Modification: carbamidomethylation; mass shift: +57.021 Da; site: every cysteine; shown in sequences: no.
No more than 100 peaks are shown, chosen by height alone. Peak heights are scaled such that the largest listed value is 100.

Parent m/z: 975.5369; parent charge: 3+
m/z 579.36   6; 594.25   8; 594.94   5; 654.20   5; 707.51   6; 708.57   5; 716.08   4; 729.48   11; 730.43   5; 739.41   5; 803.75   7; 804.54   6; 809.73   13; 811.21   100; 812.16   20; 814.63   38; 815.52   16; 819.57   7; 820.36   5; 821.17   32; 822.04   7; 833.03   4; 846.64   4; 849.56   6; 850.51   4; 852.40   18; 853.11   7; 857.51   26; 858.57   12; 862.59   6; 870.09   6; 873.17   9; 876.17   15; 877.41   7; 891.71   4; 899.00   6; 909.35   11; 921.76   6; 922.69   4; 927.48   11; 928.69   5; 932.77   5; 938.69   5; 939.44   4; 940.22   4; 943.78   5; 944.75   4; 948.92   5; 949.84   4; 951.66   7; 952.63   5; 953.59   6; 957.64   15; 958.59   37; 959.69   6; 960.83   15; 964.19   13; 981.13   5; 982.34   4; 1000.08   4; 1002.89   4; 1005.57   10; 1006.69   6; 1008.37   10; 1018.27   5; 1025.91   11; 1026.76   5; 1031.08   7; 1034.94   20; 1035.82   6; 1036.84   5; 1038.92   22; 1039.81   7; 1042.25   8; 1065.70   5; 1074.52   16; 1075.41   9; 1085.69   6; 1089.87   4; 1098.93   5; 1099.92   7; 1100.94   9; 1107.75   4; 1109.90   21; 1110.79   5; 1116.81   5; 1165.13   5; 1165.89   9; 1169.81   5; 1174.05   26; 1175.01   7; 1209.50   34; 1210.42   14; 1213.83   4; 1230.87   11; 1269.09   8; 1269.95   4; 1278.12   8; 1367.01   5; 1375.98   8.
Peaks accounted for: y7 at 729.48, y8 at 857.51, y18 2+ at 960.83, y20 2+ at 1038.92, y22 2+ at 1109.90, y23 2+ at 1174.05, y24 2+ at 1209.50, y25 3+ at 852.40, y26 3+ at 876.17, b6 at 579.36, b9 at 849.56, b11 at 1005.57, b21 2+ at 1034.94, y21 2+ or a12 at 1074.52, y7 13C at 730.43, y8 13C at 858.57, b11 13C at 1006.69
Peptide matches:
1. EAVAHAQAAGVPIVVAINKIDKPGADVDR: probable, 90%
Elemental formula: C128H214N38O40 | Monoisotopic mass: 2923.5880 Da | Matched intensity: 27% | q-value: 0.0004 | From protein: Translation initiation factor IF-2, chloroplastic (CHLRE_07g341850v5, A0A2K3DKN2) | Protein positions: 535-563 | Organism: Chlamydomonas reinhardtii | Precursor neutral mass: 2923.589 Da

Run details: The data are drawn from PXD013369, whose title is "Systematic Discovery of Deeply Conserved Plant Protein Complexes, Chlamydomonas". Biological source: Chlamydomonas reinhardtii. The sample: run type: fraction series; strain: UTEX 2337 (cell wall-less); material: whole cells; extract: nuclear extract (CelLytic PN kit); method: size exclusion fractionation (BioSep-SEC-s4000), Orbitrap Fusion; fraction: 27. Digestion: trypsin. Expect fragment mass errors of up to 0.5 m/z.